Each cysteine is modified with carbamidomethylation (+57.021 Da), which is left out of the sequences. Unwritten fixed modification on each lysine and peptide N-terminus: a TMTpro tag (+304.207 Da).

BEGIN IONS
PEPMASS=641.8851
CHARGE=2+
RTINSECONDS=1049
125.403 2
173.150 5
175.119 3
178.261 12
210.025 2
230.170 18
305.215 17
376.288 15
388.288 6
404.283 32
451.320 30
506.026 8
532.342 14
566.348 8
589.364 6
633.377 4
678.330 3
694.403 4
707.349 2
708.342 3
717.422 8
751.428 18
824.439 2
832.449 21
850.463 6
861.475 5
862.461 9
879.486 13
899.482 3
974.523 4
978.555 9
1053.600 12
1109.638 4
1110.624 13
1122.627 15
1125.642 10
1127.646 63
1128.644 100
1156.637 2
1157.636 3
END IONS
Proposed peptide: VGAGQDK (99%)
PTMs: only the fixed ones
Theoretical neutral mass: 1281.7538 Da
Mass error: +1.4 ppm
Matched intensity: 40%
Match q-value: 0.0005
Observed mass: 1281.756 Da
Order not shown by the fragments: G2-A3
Fragment matches:
  305.215 cleaved tag
  376.288 a1
  404.283 b1
  451.320 y1
  532.342 b3
  566.348 y2
  589.364 b4
  633.377 parent-NH3^2+
  694.403 y3
  717.422 b5
  751.428 y4
  832.449 b6
  861.475 y6-H2O
  862.461 y6-NH3
  879.486 y6

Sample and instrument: Sample source (organism): Mus musculus. Recorded for this sample: material: heart. Proteolytic enzyme: trypsin. Acquired on Orbitrap Fusion Lumos with HCD.